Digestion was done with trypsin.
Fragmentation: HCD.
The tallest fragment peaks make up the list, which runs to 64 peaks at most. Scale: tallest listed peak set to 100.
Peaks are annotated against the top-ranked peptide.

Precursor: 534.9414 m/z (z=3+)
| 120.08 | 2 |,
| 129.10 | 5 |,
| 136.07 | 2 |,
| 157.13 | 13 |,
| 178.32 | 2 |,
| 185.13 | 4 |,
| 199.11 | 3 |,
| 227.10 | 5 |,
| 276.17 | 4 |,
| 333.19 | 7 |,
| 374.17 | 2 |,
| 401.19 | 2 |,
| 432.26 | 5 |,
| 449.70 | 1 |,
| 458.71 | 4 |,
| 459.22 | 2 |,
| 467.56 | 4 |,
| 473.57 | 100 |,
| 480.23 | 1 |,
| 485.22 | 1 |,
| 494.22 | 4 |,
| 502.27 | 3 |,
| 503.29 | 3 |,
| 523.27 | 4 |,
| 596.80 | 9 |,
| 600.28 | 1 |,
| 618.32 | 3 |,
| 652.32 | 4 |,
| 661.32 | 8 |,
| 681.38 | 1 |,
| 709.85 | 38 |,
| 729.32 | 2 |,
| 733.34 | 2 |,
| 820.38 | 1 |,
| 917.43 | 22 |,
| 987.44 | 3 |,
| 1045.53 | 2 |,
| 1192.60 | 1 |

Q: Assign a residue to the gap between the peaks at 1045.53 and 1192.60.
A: The interval measures 147.07 and matches phenylalanine (F), residue mass 147.07.

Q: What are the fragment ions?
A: 120.08 -> Imm-F, 157.13 -> a2, 185.13 -> b2, 199.11 -> int(PE-CO), 227.10 -> int(PE), 276.17 -> int(FK), 333.19 -> y3, 374.17 -> int(PEF), 432.26 -> y4, 459.22 -> y9++, 473.57 -> y13+++, 502.27 -> int(PEFK), 503.29 -> y5, 523.27 -> y10++, 596.80 -> y11++, 618.32 -> y6, 652.32 -> y12-H2O++, 661.32 -> y12++, 709.85 -> y13++, 733.34 -> y7, 820.38 -> y8, 917.43 -> y9, 1045.53 -> y10, 1192.60 -> y11

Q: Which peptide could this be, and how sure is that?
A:
1) ALPEFKPSDDAVASR (0.99)